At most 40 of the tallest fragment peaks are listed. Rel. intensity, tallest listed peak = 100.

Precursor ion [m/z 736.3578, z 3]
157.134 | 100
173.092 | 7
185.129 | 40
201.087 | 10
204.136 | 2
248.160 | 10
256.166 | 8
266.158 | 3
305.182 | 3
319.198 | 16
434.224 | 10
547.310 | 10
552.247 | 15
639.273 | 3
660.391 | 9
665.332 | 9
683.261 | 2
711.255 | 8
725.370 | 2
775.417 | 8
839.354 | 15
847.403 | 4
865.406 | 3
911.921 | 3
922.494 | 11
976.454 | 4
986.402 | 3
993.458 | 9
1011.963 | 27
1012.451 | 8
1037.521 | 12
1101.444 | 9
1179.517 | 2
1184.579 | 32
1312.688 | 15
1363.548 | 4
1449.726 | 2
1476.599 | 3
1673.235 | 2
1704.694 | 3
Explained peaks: {"a2": 157.134, "internal AT": 173.092, "b2": 185.129, "internal AE": 201.087, "y2": 248.160, "b3": 256.166, "y3": 319.198, "y4": 434.224, "y5": 547.310, "y6": 660.391, "y12²⁺": 725.370, "y7": 775.417, "y14²⁺": 847.403, "y15²⁺": 911.921, "y8": 922.494, "y16²⁺": 976.454, "y17²⁺": 1011.963, "y9": 1037.521, "y10": 1184.579, "y11": 1312.688, "y12": 1449.726}
Matches: {"AIAEEDEHKFDFDILDATK": "99%"}
Modified residues: none
Calculated mass: 2206.0430 Da
Intensity explained: 76%
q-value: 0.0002
Measured neutral mass: 2206.052 Da
Order not shown by the fragments: A1-I2, D6-E7, T18-K19

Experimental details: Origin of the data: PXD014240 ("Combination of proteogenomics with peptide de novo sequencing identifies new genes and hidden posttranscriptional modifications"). The sample material stems from Sordaria macrospora. Sample details: strain: R19027 (wild type); genotype: wild type; genome: PRJNA391581; material: mycelium; time: 7 days; medium: BMM liquid medium; method: trypsin digestion, pH 8. The digestion used trypsin.